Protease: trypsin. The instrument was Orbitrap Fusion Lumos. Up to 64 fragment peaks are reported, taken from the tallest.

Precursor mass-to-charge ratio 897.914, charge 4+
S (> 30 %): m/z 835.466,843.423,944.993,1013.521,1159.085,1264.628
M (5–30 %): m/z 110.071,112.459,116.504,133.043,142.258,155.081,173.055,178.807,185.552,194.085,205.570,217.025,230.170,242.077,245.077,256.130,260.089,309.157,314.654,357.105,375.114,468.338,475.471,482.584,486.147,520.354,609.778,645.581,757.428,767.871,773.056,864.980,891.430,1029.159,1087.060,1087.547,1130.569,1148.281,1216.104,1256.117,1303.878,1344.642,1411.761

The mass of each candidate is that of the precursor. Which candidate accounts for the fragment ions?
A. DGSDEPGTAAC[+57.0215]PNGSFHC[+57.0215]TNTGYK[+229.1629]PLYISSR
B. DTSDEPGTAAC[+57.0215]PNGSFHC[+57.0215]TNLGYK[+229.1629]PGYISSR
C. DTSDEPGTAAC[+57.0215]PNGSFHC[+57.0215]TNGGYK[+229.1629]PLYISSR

The answer is DGSDEPGTAAC[+57.0215]PNGSFHC[+57.0215]TNTGYK[+229.1629]PLYISSR, option A. The counts of b and y ions that match are 17 for A, 0 for B and 1 for C.

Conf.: 99%
Ions assigned:
1264.63 y20^2
843.42 y20^3
1013.52 y15^2
1159.09 y18^2
944.99 y14^2
835.47 y7
1130.57 y17^2
1344.64 y21^2
1216.10 y19^2
173.06 b2
1256.12 y20-NH3^2
1087.06 y16^2
773.06 y18^3
1029.16 y26^3
864.98 y13^2
242.08 b3-H2O
486.15 b5-H2O
757.43 y11^2
256.13 int. PGT
230.17 cleaved tag
357.11 b4-H2O
155.08 int. PG
133.04 immonium C(cam)
245.08 int. DE
375.11 b4
110.07 immonium H
260.09 b3